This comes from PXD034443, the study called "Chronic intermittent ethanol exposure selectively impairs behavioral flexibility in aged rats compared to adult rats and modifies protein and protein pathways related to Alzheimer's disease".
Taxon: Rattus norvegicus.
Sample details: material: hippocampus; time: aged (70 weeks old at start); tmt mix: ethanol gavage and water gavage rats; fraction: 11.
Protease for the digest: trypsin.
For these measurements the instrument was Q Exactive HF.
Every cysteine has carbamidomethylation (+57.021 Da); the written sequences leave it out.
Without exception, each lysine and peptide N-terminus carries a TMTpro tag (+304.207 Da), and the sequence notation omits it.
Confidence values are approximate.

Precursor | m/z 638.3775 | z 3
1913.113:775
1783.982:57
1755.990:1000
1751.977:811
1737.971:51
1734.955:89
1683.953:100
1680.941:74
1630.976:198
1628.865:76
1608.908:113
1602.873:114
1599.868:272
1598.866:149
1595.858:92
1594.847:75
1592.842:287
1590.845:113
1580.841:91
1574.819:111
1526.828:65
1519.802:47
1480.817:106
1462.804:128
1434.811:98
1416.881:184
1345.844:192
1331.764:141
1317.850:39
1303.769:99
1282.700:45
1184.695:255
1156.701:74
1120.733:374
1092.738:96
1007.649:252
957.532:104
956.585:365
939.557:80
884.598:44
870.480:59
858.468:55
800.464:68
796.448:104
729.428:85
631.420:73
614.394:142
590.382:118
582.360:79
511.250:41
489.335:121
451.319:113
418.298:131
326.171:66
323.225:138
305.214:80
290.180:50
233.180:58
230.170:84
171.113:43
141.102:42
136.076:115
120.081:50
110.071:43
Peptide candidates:
#1 GLRPLDVEFMK (prob. 95%)
Mods: only the fixed ones | Elemental formula: C75[13C]14H147N17[15N]4O22S | Precursor mass error: +0.3 ppm | Intensity explained: 30% | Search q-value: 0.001 | Protein match: Septin-4 (Septin4, A0A096MJN4) | Position in protein: 247-257 | Stretches of unproven order: G1-R3, P4-D6
What each peak is: 120.081 -> imm(F) | 305.214 -> cleaved tag | 451.319 -> y1 | 582.360 -> y2 | 614.394 -> b3-17 | 631.420 -> b3 | 729.428 -> y3 | 858.468 -> y4 | 939.557 -> b6-17 | 956.585 -> b6 | 957.532 -> y5 | 1156.701 -> a8 | 1184.695 -> b8 | 1282.700 -> y8 | 1303.769 -> a9 | 1331.764 -> b9 | 1434.811 -> a10 | 1462.804 -> b10 | 1913.113 -> prec